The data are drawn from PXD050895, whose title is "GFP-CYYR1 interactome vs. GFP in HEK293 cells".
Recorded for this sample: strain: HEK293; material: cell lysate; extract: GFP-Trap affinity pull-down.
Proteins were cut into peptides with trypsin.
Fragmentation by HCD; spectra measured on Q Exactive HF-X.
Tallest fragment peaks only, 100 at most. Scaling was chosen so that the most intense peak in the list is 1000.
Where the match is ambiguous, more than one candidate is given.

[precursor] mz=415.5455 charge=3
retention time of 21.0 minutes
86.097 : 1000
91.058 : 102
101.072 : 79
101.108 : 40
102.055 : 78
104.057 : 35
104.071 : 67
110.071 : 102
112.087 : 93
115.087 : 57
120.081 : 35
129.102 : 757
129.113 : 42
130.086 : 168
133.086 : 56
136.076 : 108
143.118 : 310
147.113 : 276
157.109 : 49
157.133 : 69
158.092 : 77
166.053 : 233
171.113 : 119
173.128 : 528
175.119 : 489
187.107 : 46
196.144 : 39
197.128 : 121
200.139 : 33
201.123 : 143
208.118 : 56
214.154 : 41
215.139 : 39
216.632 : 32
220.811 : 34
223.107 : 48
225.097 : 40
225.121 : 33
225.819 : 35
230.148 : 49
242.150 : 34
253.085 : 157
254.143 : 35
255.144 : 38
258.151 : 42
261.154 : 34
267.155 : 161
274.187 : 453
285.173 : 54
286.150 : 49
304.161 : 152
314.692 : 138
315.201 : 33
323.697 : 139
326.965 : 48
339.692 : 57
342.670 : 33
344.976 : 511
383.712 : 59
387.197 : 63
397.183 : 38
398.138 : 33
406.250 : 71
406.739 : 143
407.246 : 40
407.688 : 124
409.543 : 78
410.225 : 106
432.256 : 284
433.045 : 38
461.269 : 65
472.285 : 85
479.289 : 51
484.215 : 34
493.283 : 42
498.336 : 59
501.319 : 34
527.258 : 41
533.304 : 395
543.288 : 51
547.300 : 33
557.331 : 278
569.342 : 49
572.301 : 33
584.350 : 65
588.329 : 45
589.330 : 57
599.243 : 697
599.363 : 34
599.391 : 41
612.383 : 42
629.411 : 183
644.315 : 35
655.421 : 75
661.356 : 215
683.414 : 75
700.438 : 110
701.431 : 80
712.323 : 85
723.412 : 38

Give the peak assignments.
y1 at 175.119, y2 at 304.161, y3 at 432.256, y3²⁺ at 216.632, y4 at 533.304, y4²⁺ at 267.155, y5²⁺ at 323.697, b3 at 397.183, b4 at 484.215, b5 at 599.243, b6 at 712.323, y1-H2O at 157.109, y1-NH3 at 158.092, y2-H2O at 286.150, y3-NH3²⁺ at 208.118, y4-H2O²⁺ at 258.151, y5-H2O²⁺ at 314.692, precursor-H2O³⁺ at 409.543, imm L/I at 86.097, imm Q at 101.072, imm K at 101.108, imm E at 102.055, imm R-NH3 at 112.087, imm R at 129.113

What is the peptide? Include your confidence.
[-17.0265]-QRESDITKER - confident

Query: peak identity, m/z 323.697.
It is y5²⁺ at m/z 323.697: the last 5 residues (ITKER), charge 2+.

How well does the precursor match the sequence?
The theoretical value, m/z 415.5458, yields a relative error of -0.8 ppm.

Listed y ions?
y1, y2, y3, y4 and y5.